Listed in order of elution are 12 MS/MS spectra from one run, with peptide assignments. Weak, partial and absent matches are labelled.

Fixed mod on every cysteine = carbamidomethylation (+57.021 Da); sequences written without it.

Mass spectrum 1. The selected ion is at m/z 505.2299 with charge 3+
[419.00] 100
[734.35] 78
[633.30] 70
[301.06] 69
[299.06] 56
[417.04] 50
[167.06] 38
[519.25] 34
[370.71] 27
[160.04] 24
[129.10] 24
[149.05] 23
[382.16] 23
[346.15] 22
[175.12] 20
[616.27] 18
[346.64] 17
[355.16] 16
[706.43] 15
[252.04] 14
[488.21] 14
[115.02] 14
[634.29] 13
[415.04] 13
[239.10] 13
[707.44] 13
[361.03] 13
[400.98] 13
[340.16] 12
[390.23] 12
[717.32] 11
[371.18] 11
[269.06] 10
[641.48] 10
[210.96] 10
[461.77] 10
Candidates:
1. QSHQNNATNNTER	90%
Monoisotopic mass: 1512.6665 Da
Identified fragments: y6 (734.35), y5 (633.30), y4 (519.25), b7-NH3++ (382.16), b6-H2O++ (346.15), y1 (175.12), y5-NH3 (616.27), b6-NH3++ (346.64), b6++ (355.16), y6-NH3 (717.32)

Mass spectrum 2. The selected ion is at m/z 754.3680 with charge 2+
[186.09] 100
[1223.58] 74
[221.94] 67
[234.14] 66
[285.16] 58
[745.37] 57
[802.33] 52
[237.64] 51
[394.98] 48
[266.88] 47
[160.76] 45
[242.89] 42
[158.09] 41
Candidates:
1. NAVTEDKADSKDSK	60%
Identified fragments: b2 (186.09), y11 (1223.58), y2 (234.14), b3 (285.16), precursor-H2O++ (745.37), a2 (158.09)

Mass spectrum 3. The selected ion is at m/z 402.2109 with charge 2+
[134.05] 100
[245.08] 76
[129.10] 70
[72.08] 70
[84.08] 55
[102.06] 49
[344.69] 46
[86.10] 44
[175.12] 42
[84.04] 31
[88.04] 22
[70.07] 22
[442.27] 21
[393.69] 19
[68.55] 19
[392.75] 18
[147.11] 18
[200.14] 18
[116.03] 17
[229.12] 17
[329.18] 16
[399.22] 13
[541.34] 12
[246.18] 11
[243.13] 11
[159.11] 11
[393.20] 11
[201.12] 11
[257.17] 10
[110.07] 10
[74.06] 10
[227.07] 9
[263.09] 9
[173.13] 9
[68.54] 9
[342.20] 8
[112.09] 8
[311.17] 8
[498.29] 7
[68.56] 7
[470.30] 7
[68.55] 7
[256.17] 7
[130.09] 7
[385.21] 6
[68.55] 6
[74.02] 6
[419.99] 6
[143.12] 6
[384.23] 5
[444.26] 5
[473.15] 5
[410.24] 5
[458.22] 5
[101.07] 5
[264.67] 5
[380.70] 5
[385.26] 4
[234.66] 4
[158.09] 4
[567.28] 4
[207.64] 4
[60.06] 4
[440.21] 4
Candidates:
1. AKEIVED	98%
Monoisotopic mass: 802.4072 Da
Identified fragments: y1 (134.05), y2-H2O (245.08), imm. V (72.08), imm. K-NH3 (84.08), imm. E (102.06), imm. L/I (86.10), imm. E-H2O (84.04), imm. D (88.04), b4 (442.27), b2 (200.14), y1-H2O (116.03), b3 (329.18), b5 (541.34), y2 (263.09), int. EIV (342.20), b3-H2O (311.17), int. KEIV (470.30)

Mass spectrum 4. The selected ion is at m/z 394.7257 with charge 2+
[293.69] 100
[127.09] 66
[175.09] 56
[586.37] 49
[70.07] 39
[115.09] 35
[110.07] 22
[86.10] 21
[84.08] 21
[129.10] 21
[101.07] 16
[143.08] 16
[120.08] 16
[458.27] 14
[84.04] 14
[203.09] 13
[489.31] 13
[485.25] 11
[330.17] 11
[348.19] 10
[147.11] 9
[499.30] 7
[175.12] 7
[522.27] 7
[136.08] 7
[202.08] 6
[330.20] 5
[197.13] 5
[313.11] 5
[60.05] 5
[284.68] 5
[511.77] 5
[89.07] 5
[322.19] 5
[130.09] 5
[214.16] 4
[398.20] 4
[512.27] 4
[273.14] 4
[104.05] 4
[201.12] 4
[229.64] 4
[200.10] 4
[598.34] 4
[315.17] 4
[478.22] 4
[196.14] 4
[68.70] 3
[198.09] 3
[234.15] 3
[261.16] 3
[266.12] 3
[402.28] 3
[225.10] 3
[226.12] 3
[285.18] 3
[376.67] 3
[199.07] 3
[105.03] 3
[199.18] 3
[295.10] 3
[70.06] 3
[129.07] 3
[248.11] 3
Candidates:
1. AMPSVRK	90%
Monoisotopic mass: 787.4374 Da
Identified fragments: y5++ (293.69), a2 (175.09), y5 (586.37), imm. P (70.07), imm. K-NH3 (84.08), y1-H2O (129.10), b2 (203.09), y4 (489.31), y1 (147.11), imm. S (60.05), y5-H2O++ (284.68), y1-NH3 (130.09), imm. M (104.05), y3 (402.28)

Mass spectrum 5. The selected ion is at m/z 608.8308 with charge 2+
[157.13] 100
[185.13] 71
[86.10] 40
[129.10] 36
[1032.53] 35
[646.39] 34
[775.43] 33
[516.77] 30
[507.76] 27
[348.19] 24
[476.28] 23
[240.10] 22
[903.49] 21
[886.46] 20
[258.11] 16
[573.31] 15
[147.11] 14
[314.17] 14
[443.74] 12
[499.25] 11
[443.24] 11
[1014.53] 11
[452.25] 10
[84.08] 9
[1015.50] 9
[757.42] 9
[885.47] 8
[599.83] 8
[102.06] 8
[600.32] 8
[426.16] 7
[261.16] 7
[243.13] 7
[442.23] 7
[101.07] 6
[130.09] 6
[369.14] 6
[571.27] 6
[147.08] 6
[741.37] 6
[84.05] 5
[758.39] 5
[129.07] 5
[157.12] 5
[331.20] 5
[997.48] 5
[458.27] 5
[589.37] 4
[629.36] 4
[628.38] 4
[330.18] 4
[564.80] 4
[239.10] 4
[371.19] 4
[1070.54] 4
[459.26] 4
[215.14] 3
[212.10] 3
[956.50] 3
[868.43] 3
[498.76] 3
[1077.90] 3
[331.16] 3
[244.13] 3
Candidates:
1. ALEQEGIKSNK	99%
Monoisotopic mass: 1215.6459 Da; Source protein: Phosphoglucosamine mutase (glmM, P65704); Taxon: Staphylococcus aureus
Identified fragments: a2 (157.13), b2 (185.13), imm. L/I (86.10), y1-H2O (129.10), y9 (1032.53), y6 (646.39), y7 (775.43), y9++ (516.77), y9-H2O++ (507.76), y3 (348.19), y4 (476.28), int. EQ-H2O (240.10), y8 (903.49), y8-NH3 (886.46), int. EQ (258.11), y10++ (573.31), y1 (147.11), b3 (314.17), y8-NH3++ (443.74), y8-H2O++ (443.24), y9-H2O (1014.53), y8++ (452.25), imm. K-NH3 (84.08), y9-NH3 (1015.50), y7-H2O (757.42), y8-H2O (885.47), precursor-H2O++ (599.83), imm. E (102.06), precursor-NH3++ (600.32), y2 (261.16), int. LE (243.13), b4 (442.23), imm. Q (101.07), y1-NH3 (130.09), b5 (571.27), imm. E-H2O (84.05), y4-H2O (458.27), y5 (589.37), y6-NH3 (629.36), y6-H2O (628.38), y3-H2O (330.18), y10-NH3++ (564.80), int. LEQ (371.19), b10 (1070.54), y4-NH3 (459.26), int. LE-CO (215.14), b9 (956.50), y3-NH3 (331.16), y2-NH3 (244.13)

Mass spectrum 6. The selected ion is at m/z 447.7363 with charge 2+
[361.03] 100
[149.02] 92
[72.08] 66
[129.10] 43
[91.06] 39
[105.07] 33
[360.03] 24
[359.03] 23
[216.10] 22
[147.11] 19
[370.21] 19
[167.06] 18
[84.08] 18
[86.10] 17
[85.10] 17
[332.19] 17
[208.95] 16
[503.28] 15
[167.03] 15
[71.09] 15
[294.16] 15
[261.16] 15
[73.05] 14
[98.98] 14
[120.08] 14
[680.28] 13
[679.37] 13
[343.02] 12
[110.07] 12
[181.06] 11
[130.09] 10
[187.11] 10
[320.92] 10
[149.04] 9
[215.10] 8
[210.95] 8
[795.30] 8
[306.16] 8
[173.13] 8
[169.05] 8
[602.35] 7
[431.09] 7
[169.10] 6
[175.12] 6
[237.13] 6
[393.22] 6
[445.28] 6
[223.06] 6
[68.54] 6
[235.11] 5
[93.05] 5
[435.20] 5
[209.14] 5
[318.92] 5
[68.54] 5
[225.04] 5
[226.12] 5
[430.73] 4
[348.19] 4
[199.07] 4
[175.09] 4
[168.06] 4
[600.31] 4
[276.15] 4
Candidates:
1. SQSFIANK	90%
Monoisotopic mass: 893.4607 Da
Identified fragments: y1-H2O (129.10), b2 (216.10), y1 (147.11), imm. K-NH3 (84.08), imm. L/I (86.10), y3 (332.19), y2 (261.16), imm. F (120.08), y6 (679.37), y1-NH3 (130.09), y4 (445.28), b2-NH3 (199.07)
Another precursor seems to contribute: GVHVPSTAK [z=2] - b3 (294.16), b4 (393.22), y5 (503.28), y6 (602.35)

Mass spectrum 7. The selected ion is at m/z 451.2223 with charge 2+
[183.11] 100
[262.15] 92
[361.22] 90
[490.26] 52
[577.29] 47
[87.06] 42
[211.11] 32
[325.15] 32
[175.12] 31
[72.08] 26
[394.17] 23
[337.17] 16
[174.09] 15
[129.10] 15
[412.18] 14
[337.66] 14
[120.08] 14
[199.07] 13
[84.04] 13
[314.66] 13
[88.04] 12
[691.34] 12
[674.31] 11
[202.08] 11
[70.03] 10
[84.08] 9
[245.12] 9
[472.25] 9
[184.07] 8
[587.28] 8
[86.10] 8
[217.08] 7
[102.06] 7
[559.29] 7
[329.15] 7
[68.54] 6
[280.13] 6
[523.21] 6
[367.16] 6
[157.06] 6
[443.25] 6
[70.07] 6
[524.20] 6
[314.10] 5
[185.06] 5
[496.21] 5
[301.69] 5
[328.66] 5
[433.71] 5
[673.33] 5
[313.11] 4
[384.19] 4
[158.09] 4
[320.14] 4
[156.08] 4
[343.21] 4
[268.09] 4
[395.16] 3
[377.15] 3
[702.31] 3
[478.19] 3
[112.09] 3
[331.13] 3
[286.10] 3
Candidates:
1. (-17.03)-QVNSEVSR	99%
Monoisotopic mass: 900.4301 Da; Source protein: Pyridoxal 5'-phosphate synthase subunit PdxS (pdxS, P60797); Taxon: Staphylococcus aureus
Identified fragments: a2 (183.11), y2 (262.15), y3 (361.22), y4 (490.26), y5 (577.29), imm. N (87.06), b2 (211.11), b3 (325.15), y1 (175.12), imm. V (72.08), b4-H2O (394.17), y6-H2O++ (337.17), int. NS-CO (174.09), b4 (412.18), y6-NH3++ (337.66), int. SE-H2O (199.07), a1 (84.04), y6 (691.34), y6-NH3 (674.31), int. NS (202.08), y2-NH3 (245.12), y4-H2O (472.25), int. NS-H2O (184.07), int. SE (217.08), imm. E (102.06), y5-H2O (559.29), b5-H2O (523.21), b5-NH3 (524.20), y6-H2O (673.33), int. NSE-H2O (313.11), a4 (384.19), y1-NH3 (158.09), y3-H2O (343.21), b4-NH3 (395.16), imm. R-NH3 (112.09), int. NSE (331.13)

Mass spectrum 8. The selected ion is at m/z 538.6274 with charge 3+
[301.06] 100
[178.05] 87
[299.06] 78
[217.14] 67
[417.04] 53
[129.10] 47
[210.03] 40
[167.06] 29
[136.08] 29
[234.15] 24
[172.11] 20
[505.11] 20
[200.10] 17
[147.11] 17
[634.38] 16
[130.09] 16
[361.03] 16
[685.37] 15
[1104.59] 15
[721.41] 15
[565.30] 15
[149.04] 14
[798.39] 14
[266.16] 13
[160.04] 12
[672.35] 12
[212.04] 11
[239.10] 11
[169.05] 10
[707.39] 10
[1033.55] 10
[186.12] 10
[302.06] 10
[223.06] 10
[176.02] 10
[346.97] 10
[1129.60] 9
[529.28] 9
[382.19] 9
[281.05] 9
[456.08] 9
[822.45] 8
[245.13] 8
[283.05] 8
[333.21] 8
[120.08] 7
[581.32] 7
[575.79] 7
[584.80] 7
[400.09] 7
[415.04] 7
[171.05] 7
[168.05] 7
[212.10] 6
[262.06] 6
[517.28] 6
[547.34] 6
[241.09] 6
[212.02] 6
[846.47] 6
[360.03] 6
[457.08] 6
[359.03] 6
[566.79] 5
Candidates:
1. MIHKAPNTSSTIVSK	99%
Monoisotopic mass: 1612.8607 Da; Source protein: Iron-sulfur cluster assembly SufBD family protein SAV0846 (SAV0846, Q99VF9); Taxon: Staphylococcus aureus
Identified fragments: a2 (217.14), y1-H2O (129.10), y2 (234.15), y1 (147.11), y6 (634.38), y1-NH3 (130.09), y13++ (685.37), y11 (1104.59), y7 (721.41), y10 (1033.55), b3 (382.19), y8 (822.45), b2 (245.13), y3 (333.21), b5 (581.32), b11-H2O++ (575.79), b11++ (584.80), y10++ (517.28), y5 (547.34)

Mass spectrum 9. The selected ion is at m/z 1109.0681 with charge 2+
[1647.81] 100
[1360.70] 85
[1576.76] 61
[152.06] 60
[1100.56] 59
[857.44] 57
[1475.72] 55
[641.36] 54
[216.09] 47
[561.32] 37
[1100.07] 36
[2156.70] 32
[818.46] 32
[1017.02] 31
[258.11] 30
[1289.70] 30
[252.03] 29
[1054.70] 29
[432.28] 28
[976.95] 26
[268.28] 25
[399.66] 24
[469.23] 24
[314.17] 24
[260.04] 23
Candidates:
1. LAEQKATDAENVEKEEAITK	90%
Monoisotopic mass: 2216.1172 Da; Source protein: Trigger factor (tig, P66934); Taxon: Staphylococcus aureus
Identified fragments: y15 (1647.81), y12 (1360.70), y14 (1576.76), precursor-NH3++ (1100.56), b8 (857.44), y13 (1475.72), b6 (641.36), y5 (561.32), precursor-H2O++ (1100.07), y7 (818.46), y18++ (1017.02), int. EQ (258.11), y4 (432.28), b3 (314.17)

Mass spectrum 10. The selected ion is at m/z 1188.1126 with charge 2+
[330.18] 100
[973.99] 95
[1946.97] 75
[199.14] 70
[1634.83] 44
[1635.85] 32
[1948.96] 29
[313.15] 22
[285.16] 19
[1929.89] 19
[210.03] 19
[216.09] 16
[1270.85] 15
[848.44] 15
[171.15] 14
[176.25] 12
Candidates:
1. VVMVPNTPTEKDDVIAENYLK	60%
Identified fragments: b3 (330.18), y17++ (973.99), y17 (1946.97), b2 (199.14), y14 (1634.83), int. PNT (313.15), a2 (171.15)

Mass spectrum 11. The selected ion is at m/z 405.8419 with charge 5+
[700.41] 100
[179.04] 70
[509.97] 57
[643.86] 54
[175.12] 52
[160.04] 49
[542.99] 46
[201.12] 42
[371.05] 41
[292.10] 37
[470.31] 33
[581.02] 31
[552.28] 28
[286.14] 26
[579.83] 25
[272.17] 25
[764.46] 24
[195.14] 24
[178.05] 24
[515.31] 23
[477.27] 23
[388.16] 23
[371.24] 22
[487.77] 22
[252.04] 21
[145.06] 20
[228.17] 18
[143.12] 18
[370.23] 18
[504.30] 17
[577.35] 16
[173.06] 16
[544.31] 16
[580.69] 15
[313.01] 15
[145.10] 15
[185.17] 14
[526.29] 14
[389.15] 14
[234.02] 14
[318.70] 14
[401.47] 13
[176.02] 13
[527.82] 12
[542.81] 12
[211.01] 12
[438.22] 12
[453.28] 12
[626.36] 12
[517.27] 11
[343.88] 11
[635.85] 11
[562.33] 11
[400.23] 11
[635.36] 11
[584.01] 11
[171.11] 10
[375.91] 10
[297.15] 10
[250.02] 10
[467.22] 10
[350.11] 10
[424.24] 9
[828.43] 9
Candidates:
1. LGDIVKIQETRPLSATKR	99%
Monoisotopic mass: 2024.1742 Da; Source protein: Small ribosomal subunit protein uS17 (rpsQ, Q99S30); Taxon: Staphylococcus aureus
Identified fragments: y12++ (700.41), y13+++ (509.97), y11++ (643.86), y1 (175.12), y14+++ (542.99), y15+++ M+1 (581.02), b3 (286.14), y10++ (579.83), y13++ (764.46), y9++ (515.31), a2 (143.12), y15+++ (580.69), y9+++ (343.88), y5 (562.33), b2 (171.11)

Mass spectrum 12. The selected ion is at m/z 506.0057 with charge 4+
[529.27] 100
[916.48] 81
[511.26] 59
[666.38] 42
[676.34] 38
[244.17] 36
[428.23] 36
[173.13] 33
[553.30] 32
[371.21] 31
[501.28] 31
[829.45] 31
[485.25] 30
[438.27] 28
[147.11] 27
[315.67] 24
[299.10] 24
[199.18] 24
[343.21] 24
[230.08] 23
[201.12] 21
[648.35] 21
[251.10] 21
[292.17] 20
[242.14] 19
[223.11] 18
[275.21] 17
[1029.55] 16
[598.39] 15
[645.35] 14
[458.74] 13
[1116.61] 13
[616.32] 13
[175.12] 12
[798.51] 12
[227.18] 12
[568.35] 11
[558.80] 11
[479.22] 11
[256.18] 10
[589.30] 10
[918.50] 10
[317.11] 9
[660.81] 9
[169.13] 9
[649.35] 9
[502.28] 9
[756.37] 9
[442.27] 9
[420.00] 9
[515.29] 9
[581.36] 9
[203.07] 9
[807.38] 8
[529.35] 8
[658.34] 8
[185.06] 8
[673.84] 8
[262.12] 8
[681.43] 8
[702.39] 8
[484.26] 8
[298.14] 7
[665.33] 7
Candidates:
1. RVDGTFNDSLSYLDYKK	99%
Monoisotopic mass: 2019.9902 Da
Identified fragments: b5 (529.27), y7 (916.48), b5-H2O (511.26), y5 (666.38), b6 (676.34), b4 (428.23), int. SL-CO (173.13), y4 (553.30), b3 (371.21), a5 (501.28), y6 (829.45), y3 (438.27), y1 (147.11), int. NDS-H2O (299.10), a3 (343.21), int. ND (230.08), int. SL (201.12), a6 (648.35), int. SY (251.10), int. YK (292.17), int. SY-CO (223.11), y2 (275.21), y8 (1029.55), y7++ (458.74), y10++ (616.32), y9++ (558.80), int. SYLD (479.22), b2 (256.18), int. NDS (317.11), y8++ (515.29), int. DS (203.07), b6-H2O (658.34), int. DS-H2O (185.06), int. FN (262.12)

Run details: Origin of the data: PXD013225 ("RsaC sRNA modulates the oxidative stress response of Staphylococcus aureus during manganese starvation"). organism=Staphylococcus aureus. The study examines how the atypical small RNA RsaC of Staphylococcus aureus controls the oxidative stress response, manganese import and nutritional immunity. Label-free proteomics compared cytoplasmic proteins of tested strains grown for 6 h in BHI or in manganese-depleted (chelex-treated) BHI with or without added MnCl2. Recorded for this sample: material: cytoplasmic proteins; method: label-free nanoLC-MS/MS. Protease: trypsin.